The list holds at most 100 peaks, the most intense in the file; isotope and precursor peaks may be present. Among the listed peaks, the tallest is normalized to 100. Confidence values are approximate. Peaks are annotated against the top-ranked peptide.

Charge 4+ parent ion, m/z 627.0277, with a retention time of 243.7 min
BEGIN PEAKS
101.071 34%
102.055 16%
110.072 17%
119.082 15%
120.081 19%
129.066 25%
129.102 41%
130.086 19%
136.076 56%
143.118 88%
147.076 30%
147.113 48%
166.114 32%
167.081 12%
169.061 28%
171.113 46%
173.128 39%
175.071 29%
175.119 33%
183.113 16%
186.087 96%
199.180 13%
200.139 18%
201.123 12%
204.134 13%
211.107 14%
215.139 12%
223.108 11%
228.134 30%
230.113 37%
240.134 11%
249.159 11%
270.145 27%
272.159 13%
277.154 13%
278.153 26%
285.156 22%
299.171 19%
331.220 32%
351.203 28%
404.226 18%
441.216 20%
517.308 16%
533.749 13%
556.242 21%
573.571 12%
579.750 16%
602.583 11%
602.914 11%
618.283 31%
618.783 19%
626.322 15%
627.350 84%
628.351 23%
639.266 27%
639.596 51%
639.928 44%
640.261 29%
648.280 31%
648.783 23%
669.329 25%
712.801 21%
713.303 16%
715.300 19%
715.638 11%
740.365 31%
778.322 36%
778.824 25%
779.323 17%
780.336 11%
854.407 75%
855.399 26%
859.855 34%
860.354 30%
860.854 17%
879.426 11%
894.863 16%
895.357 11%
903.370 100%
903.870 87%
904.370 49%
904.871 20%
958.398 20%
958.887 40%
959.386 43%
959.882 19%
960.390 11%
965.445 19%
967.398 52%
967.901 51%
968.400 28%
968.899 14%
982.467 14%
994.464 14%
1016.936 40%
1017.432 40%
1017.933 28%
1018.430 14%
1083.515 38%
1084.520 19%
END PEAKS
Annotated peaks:
y1 +R	175.12
y2 +R	331.22
y2++	166.11
y9++	579.75
y10++ +H	648.28
y11++ +E	712.80
y12++ +M	778.32
y13++ +Y	859.86
y13+++	573.57
y14++ +S	903.37
y14+++	602.58
y15++ +Q	967.40
y16++ +V	1016.94
b2 +SS	175.07
y14-NH3++	894.86
y15-H2O++	958.40
y15-NH3++	958.89
b3-H2O	270.15
a2	147.08
int(GQV)	285.16
int(IGQ)	299.17
imm Q	101.07
imm E	102.06
imm H	110.07
imm Y	136.08
y14+++ M+1	602.91
y10++ M+1	648.78
y11++ M+1	713.30
y12++ M+1	778.82
y12++ M+2	779.32
y13++ M+1	860.35
y13++ M+2	860.85
y14-NH3++ M+1	895.36
y14++ M+1	903.87
y14++ M+2	904.37
y14++ M+3	904.87
y15-NH3++ M+1	959.39
y15-NH3++ M+2	959.88
y15-NH3++ M+3	960.39
y15++ M+1	967.90
y15++ M+2	968.40
y15++ M+3	968.90
y16++ M+1	1017.43
y16++ M+2	1017.93
y16++ M+3	1018.43
Plausible peptides:
* SSIGQVQSYMEHYC[Carbamidomethyl]NSSTDRR, 0.99
Modifications: carbamidomethylation on C14
Error: +0.3 ppm
Intensity explained: 47%
Source protein: Sperm acrosome-associated protein 9 (SPACA9, Q96E40)
Protein positions: 44-64
Organism: Homo sapiens
Precursor neutral mass: 2504.082 Da
Order not shown by the fragments: I3-Q5, Y13-D19

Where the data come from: Species: Homo sapiens. Conditions of this sample: material: ejaculated spermatozoa. Fragmentation used: HCD.